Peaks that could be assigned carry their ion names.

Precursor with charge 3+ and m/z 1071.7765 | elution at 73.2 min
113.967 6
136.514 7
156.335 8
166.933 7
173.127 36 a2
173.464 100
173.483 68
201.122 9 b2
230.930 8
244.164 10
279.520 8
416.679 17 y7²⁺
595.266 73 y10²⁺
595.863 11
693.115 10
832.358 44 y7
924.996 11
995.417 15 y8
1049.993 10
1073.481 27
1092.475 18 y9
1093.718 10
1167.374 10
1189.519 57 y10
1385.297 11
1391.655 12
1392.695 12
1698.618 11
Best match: TVSDC(cam)C(cam)PDFWSHC(cam)LGTTPPYPPSSC(cam)ER
Posterior probability: 60%
Also possible: other, 40%
Neutral mass: 3212.308 Da

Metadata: The analysed material came from Labeo rohita. Conditions of this sample: material: intestine tissue; treatment: vehicle (PBS injection); time: 48 hours post infection. The digest was prepared with trypsin. Recorded with HCD fragmentation (instrument: Orbitrap Fusion).